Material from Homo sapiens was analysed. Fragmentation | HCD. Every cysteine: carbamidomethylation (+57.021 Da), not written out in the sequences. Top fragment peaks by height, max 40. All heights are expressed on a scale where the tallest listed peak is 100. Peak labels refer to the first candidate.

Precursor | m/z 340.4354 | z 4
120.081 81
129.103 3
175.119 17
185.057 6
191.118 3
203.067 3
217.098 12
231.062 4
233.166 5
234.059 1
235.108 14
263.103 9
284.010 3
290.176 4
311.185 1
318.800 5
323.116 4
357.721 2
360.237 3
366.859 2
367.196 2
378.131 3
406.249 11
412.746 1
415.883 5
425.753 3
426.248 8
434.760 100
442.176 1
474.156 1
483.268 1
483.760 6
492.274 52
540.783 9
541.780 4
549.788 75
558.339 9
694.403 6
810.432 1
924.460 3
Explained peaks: y1 +R 175.119, y3 +GK 360.237, y5 +PT 558.339, y6++ +R 357.721, y7++ +P 406.249, y8++ +G 434.760, y8+++ 290.176, y9++ +D 492.274, y10++ +D 549.788, y10+++ 366.859, y11+++ +F 415.883, y8-H2O++ 425.753, y8-NH3++ 426.248, y9-H2O++ 483.268, y9-NH3++ 483.760, y10-H2O++ 540.783, a2 233.166, int. DD-CO 203.067, int. DD 231.062, int. FD-CO 235.108, int. FD 263.103, int. GPR 311.185, int. FDD 378.131, imm. F 120.081, y10+++ M+1 367.196
Possible peptides:
* IFDDGPRPTGKR [high, 99%]
PTMs: none
Molecular formula: C59H95N19O18
Calculated monoisotopic mass: 1357.7102 Da
Mass error: +1.6 ppm
Intensity explained: 89%
Taxon: Homo sapiens
Measured neutral mass: 1357.712 Da
Order not shown by the fragments: P8-T9, G10-K11